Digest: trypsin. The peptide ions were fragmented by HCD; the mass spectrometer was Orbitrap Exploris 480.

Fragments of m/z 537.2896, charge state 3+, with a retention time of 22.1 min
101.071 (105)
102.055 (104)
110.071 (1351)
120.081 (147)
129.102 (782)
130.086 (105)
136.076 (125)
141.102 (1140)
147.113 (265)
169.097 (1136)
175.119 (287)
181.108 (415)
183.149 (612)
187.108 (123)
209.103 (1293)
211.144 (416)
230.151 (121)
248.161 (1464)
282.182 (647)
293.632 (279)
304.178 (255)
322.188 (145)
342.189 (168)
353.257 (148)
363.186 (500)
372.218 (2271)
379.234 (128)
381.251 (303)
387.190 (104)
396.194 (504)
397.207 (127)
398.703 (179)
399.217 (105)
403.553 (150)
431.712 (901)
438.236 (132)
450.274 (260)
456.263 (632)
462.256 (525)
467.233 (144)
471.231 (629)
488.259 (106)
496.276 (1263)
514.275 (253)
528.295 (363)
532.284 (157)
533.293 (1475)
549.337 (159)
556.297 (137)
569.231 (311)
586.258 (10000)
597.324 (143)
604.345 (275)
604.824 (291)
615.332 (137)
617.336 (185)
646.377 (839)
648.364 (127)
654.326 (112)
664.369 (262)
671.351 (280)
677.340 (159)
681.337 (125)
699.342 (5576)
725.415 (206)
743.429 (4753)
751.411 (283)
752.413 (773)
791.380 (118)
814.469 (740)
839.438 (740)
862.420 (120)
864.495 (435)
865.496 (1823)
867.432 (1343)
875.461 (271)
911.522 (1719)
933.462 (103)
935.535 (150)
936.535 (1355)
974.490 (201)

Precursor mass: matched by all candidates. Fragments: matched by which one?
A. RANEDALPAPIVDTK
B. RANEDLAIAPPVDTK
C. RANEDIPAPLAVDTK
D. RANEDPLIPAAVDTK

C, i.e. RANEDIPAPLAVDTK.

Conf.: 0.99
Identified fragments: 102.055 (Imm-E), 129.102 (y1-H2O+), 130.086 (y1-NH3+), 141.102 (internal PA-CO), 147.113 (y1+), 169.097 (internal PA), 183.149 (internal IP-CO), 211.144 (internal IP), 230.151 (y2-H2O+), 248.161 (y2+), 282.182 (internal IPA), 293.632 (b5++), 342.189 (b3+), 363.186 (y3+), 372.218 (y7++), 379.234 (internal IPAP), 381.251 (internal PLAV), 387.190 (internal AVDT), 397.207 (internal DIPA), 398.703 (b7++), 450.274 (internal PAPLA), 456.263 (y9++), 462.256 (y4+), 471.231 (b4+), 496.276 (internal PLAVD), 533.293 (y5+), 549.337 (internal PAPLAV), 569.231 (b5-NH3+), 586.258 (b5+), 597.324 (internal PLAVDT), 615.332 (b12-H2O++), 646.377 (y6+), 671.351 (a6+), 681.337 (b6-H2O+), 699.342 (b6+), 725.415 (y7-H2O+), 743.429 (y7+), 814.469 (y8+), 839.438 (a8+), 867.432 (b8+), 911.522 (y9+)